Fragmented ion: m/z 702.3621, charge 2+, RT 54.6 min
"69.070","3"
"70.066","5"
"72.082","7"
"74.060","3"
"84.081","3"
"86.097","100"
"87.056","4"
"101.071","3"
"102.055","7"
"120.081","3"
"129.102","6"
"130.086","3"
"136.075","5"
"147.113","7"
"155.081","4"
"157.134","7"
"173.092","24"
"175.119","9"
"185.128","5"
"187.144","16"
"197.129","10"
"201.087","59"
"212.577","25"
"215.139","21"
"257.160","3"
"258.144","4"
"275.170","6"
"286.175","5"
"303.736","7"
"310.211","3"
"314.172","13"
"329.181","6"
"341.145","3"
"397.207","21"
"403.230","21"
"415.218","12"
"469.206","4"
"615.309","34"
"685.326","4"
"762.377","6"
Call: AEITLNFPDGAQK [firm]
Modified residues: none; Elemental formula: C62H98N16O21; Calculated monoisotopic mass: 1402.7092 Da; Mass error: +0.3 ppm; Intensity explained: 84%; Bond coverage: 8 of 12; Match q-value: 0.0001; Source protein: Threonine--tRNA ligase (thrS, A0A3F3GWV5); Location: 2-14; Order taken from the database: A1-E2, L5-N6, P8-D9, G10-A11
Marked peaks:
y1 +K	147.11
y2 +Q	275.17
y4 +GA	403.23
y6 +PD	615.31
y7 +F	762.38
b2 +AE	201.09
b3 +I	314.17
b4 +T	415.22
y1-H2O	129.10
y1-NH3	130.09
y2-H2O	257.16
y2-NH3	258.14
y3-NH3	329.18
b4-H2O	397.21
a2	173.09
a3	286.18
int. IT-CO	187.14
int. IT-H2O	197.13
int. IT	215.14
int. PDGA	341.15
int. PDGAQ	469.21
Imm-P	70.07
Imm-T	74.06
Imm-K-NH3	84.08
Imm-L/I	86.10
Imm-N	87.06
Imm-Q	101.07
Imm-E	102.06
Imm-F	120.08

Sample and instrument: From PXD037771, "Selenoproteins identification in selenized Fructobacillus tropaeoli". The material is from Fructobacillus tropaeoli. Sample conditions: strain: CRL 2034; material: cell-free extract; medium: MRSf; time: 24 h growth; extract: size-exclusion chromatography selenium peak fraction, trypsin digest. Digestion was done with trypsin. Peptides were fragmented with HCD and the spectra were recorded on Q Exactive HF.